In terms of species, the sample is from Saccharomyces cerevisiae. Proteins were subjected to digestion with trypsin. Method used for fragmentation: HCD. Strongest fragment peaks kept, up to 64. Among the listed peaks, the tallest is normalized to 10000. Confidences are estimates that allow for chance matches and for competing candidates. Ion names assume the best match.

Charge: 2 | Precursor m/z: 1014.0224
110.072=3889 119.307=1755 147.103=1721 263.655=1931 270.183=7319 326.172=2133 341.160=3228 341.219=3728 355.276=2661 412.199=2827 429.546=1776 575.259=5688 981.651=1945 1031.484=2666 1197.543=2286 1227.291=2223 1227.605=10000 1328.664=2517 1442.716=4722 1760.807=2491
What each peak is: H immonium 110.072, b3 270.183, internal PVE 326.172, y3 341.160, internal GVIA 341.219, y4 412.199, y5 575.259, y9 1031.484, y11 1227.605, y12 1328.664, y13 1442.716
Leading candidate: LGVIAMNTPVEVDIYAHAN
Estimated confidence: 90%
Modified residues: none
Chemical formula: C90H143N23O28S
Explained intensity: 72%
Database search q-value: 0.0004
Protein: Acetyl-CoA hydrolase (ACH1, P32316)
Residues: 363-381
Taxon: Saccharomyces cerevisiae
Neutral mass: 2026.030 Da
Cleavage: one end was not made by the enzyme
Order taken from the database: L1-V3, I4-M6, P9-V10, E11-I14, H17-N19